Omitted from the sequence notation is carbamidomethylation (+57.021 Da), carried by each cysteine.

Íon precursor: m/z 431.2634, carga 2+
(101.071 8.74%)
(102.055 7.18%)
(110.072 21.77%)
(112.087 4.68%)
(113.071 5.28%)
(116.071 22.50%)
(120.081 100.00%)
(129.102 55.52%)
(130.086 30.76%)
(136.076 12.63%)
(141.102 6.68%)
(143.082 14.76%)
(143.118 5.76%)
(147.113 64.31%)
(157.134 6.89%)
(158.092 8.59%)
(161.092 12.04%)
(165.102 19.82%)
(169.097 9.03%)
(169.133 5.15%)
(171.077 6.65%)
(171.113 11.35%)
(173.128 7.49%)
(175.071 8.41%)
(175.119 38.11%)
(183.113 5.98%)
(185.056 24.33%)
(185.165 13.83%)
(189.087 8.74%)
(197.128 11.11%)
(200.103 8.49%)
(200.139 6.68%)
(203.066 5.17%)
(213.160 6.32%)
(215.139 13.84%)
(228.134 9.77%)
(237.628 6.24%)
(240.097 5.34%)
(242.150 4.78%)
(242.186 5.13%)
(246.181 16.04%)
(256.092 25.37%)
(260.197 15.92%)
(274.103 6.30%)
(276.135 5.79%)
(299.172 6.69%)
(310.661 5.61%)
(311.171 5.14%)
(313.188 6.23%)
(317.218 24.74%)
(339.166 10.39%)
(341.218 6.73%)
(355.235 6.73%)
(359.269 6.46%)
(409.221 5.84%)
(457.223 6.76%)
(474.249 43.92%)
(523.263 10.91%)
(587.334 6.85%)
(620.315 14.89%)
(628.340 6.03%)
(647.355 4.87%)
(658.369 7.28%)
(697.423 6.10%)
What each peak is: 147.113 (y1) | 246.181 (y2) | 359.269 (y3) | 276.135 (b2) | 129.102 (y1-H2O) | 130.086 (y1-NH3) | 697.423 (y6-NH3) | 341.218 (int QVI) | 101.071 (immonium Q) | 120.081 (immonium F)
Best hit: FQQVIVK, probability 0.95
Molecular formula: C41H68N10O10 | Monoisotopic mass: 860.5120 Da | Precursor mass error: +0.3 ppm | Explained intensity: 34% | Backbone bonds with an ion: 4 of 6 | From protein: Heat shock protein hsp98 (hsp98, P31540) | Measured neutral mass: 860.512 Da

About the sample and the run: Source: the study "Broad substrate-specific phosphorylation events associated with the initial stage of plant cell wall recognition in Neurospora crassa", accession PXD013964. Sample origin: Neurospora crassa. Sample details: strain: FGSC 2489; genotype: wild type; medium: Vogel's salts, pre-grown on 2% sucrose; treatment: glucomannodextrins; dose: 2 mM; time: 2 minute. Proteins were cut into peptides with trypsin. Spectrometer: Q Exactive.